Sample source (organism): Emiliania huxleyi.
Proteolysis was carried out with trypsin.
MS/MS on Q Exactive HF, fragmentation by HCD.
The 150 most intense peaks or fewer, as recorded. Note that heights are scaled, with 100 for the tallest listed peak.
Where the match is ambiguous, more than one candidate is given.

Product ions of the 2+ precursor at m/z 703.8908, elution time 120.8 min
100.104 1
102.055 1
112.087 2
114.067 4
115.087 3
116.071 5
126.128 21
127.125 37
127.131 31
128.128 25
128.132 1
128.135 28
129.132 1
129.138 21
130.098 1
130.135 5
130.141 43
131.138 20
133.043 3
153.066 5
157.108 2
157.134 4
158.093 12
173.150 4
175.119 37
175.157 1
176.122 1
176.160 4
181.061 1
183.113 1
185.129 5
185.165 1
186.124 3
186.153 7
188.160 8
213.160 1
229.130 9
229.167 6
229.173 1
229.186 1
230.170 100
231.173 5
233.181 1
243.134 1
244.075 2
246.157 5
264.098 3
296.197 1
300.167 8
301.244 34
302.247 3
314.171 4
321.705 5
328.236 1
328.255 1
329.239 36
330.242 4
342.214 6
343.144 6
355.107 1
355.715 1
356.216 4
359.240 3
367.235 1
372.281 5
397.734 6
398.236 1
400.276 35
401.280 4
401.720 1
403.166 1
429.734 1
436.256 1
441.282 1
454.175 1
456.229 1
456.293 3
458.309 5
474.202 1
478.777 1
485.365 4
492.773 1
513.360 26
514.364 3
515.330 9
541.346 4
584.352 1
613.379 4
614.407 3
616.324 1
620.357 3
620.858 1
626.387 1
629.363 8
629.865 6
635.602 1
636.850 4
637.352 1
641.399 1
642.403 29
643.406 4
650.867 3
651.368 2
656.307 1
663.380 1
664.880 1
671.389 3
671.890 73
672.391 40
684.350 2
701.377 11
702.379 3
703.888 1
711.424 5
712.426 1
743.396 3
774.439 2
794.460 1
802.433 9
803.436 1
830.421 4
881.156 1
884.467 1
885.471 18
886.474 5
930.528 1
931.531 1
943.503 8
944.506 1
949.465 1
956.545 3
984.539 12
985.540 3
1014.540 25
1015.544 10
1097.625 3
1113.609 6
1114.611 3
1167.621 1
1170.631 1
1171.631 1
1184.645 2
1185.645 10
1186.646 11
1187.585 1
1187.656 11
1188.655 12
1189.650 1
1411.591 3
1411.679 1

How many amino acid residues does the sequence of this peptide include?
Its length is 10 residues.

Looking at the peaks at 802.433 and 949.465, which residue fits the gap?
Taking the difference yields 147.032, in agreement with methionine (M) with oxidation, residue mass 147.035.

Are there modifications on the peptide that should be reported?
Yep: a TMT 6/10/11-plex tag on the N-terminus, carbamidomethylation on C5 and oxidation on M6.

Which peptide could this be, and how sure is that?
[+229.1629]-VALEC[+57.0215]M[+15.9949]VLAR, 99%

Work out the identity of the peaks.
m/z 102.055: immonium E
m/z 112.087: immonium R-NH3
m/z 126.128: tag reporter
m/z 127.125: tag reporter
m/z 127.131: tag reporter
m/z 128.128: tag reporter
m/z 128.132: tag reporter
m/z 128.135: tag reporter
m/z 129.132: tag reporter
m/z 129.138: tag reporter
m/z 130.135: tag reporter
m/z 130.141: tag reporter
m/z 131.138: tag reporter
m/z 133.043: immonium C(cam)
m/z 157.108: y1-H2O
m/z 158.093: y1-NH3
m/z 175.119: y1
m/z 176.122: y1 13C
m/z 229.130: y2-NH3
m/z 230.170: intact tag
m/z 231.173: intact tag 13C
m/z 246.157: y2
m/z 301.244: a1
m/z 302.247: a1 13C
m/z 314.171: internal ALE
m/z 329.239: b1
m/z 330.242: b1 13C
m/z 342.214: y3-NH3
m/z 359.240: y3
m/z 372.281: a2
m/z 400.276: b2
m/z 401.280: b2 13C
m/z 403.166: internal LEC[+57.0215]
m/z 441.282: y4-NH3
m/z 458.309: y4
m/z 474.202: internal ALEC[+57.0215]
m/z 485.365: a3
m/z 513.360: b3
m/z 514.364: b3 13C
m/z 541.346: y5-CH4SO
m/z 614.407: a4
m/z 642.403: b4
m/z 643.406: b4 13C
m/z 671.890: p-CH4SO^2
m/z 672.391: p-CH4SO^2 13C
m/z 701.377: y6-CH4SO
m/z 702.379: y6-CH4SO 13C
m/z 703.888: p^2
m/z 774.439: a5
m/z 802.433: b5
m/z 803.436: b5 13C
m/z 830.421: y7-CH4SO
m/z 885.471: b6-CH4SO
m/z 886.474: b6-CH4SO 13C
m/z 943.503: y8-CH4SO
m/z 944.506: y8-CH4SO 13C
m/z 949.465: b6
m/z 984.539: b7-CH4SO
m/z 985.540: b7-CH4SO 13C
m/z 1014.540: y9-CH4SO
m/z 1015.544: y9-CH4SO 13C
m/z 1097.625: b8-CH4SO

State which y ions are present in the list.
y1, y2, y3 and y4.

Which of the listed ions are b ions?
b1, b2, b3, b4, b5 and b6.

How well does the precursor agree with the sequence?
That is an error of +3.3 ppm, since the calculated m/z is 703.8885.

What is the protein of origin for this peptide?
Ribulose bisphosphate carboxylase large chain (rbcL, Q4G3F4), residues 425 to 434.